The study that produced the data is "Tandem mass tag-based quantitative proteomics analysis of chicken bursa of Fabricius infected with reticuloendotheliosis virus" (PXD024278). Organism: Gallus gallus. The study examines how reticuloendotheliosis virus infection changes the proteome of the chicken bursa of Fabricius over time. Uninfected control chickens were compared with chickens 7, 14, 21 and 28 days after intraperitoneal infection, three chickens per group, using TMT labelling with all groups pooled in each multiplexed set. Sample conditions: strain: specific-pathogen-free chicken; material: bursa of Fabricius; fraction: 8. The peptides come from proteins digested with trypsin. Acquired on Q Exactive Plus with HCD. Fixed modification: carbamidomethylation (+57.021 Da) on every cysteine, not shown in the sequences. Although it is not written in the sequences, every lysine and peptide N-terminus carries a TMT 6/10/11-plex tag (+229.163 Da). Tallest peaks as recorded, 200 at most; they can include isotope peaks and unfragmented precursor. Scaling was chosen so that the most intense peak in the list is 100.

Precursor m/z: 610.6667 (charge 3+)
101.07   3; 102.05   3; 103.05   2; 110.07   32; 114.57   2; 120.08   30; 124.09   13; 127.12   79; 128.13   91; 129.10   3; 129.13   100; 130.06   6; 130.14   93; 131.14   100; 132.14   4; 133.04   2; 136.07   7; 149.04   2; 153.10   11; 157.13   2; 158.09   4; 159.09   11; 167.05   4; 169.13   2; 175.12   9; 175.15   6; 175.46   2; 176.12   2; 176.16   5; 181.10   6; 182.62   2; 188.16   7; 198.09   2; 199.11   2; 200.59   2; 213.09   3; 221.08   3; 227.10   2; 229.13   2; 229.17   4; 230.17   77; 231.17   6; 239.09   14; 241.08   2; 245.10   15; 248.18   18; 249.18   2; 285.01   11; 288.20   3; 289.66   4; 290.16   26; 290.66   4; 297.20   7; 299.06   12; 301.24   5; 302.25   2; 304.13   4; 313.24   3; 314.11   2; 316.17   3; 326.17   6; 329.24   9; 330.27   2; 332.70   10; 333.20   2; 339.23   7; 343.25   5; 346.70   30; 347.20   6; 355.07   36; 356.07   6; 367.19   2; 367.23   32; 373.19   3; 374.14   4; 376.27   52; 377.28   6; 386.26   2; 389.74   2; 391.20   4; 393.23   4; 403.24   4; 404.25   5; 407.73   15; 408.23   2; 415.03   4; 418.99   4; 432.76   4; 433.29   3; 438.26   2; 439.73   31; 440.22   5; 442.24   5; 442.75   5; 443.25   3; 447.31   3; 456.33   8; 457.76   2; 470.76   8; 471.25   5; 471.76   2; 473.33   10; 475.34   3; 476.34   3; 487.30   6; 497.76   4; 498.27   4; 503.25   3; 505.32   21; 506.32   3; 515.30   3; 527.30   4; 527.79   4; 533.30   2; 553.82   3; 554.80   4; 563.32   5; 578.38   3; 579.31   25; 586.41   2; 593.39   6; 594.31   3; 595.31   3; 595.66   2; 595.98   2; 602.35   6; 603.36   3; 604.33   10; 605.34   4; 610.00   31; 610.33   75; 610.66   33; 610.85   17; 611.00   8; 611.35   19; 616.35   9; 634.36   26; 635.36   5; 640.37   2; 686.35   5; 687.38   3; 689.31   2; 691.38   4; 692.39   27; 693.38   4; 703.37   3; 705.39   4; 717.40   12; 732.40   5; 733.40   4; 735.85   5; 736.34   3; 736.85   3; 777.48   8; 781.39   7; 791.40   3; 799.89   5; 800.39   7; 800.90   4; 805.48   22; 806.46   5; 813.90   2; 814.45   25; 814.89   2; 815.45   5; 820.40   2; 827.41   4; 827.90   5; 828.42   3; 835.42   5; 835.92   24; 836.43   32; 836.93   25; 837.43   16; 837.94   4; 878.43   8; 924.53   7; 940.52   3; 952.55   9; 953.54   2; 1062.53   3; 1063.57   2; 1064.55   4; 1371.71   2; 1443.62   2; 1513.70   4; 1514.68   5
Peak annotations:
| m/z | ion |
|---|---|
| 376.27 | y1 |
| 505.32 | y2 |
| 634.36 | y3 |
| 781.39 | y4 |
| 391.20 | y4++ |
| 439.73 | y5++ |
| 367.23 | b1 |
| 579.31 | b3 |
| 290.16 | b3++ |
| 692.39 | b4 |
| 346.70 | b4++ |
| 805.48 | b5 |
| 403.24 | b5++ |
| 952.55 | b6 |
| 487.30 | y2-H2O |
| 616.35 | y3-H2O |
| 717.40 | y4-CH4SO |
| 814.45 | y5-CH4SO |
| 407.73 | y5-CH4SO++ |
| 339.23 | a1 |
| 777.48 | a5 |
| 610.66 | precursor+++ |
| 326.17 | internal-PDL |
| 374.14 | internal-PM[Oxidation]E |
| 102.05 | imm E |
| 110.07 | imm H |
| 120.08 | imm F |
| 230.17 | intact tag |
| 127.12 | tag reporter |
| 128.13 | tag reporter |
| 129.13 | tag reporter |
| 130.14 | tag reporter |
| 131.14 | tag reporter |
| 132.14 | tag reporter isotope |
| 231.17 | intact tag isotope |
| 290.66 | b3++ isotope |
| 347.20 | b4++ isotope |
| 377.28 | y1 isotope |
| 408.23 | y5-CH4SO++ isotope |
| 506.32 | y2 isotope |
| 611.00 | precursor+++ isotope |
| 635.36 | y3 isotope |
| 815.45 | y5-CH4SO isotope |
Suggested sequence: HPDLLFPM[Oxidation]EEK
Probability: 99%
PTMs: oxidation on M8; Chemical formula: C78[13C]8H134N16[15N]2O23S; Calculated monoisotopic mass: 1828.9799 Da; Precursor mass error: -0.9 ppm; Share of listed intensity explained: 56%; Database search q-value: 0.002; Measured neutral mass: 1828.978 Da; Peptide ends: one end was not made by the enzyme; Residues whose order the peaks leave open: P2-D3